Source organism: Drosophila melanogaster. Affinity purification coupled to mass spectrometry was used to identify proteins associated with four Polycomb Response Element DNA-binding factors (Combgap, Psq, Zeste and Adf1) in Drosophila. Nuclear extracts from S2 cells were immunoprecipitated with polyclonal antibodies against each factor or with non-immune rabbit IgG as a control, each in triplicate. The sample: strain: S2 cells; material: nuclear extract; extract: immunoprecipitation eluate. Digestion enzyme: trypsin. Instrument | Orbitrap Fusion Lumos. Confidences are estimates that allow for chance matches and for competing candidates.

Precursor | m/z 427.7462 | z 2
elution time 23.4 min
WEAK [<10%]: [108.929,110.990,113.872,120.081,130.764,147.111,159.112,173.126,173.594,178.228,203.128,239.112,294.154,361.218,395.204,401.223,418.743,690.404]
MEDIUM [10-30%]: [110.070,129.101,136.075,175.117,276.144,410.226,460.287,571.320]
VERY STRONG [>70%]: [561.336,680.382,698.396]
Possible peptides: {"GVHTVSVR": 0.99}
Modifications: none
Chemical formula: C36H63N13O11
Theoretical neutral mass: 853.4770 Da
Explained intensity: 82%
Backbone bonds with an ion: 5 of 7
Order taken from the database: G1-V2, S6-V7
Ions assigned: 175.117 -> y1 +R, 361.218 -> y3 +SV, 460.287 -> y4 +V, 561.336 -> y5 +T, 698.396 -> y6 +H, 294.154 -> b3 +GVH, 395.204 -> b4 +T, 680.382 -> b7 +VSV, 276.144 -> b3-H2O, 129.101 -> a2, 418.743 -> p-H2O^2+, 239.112 -> int HT, 110.070 -> Imm-H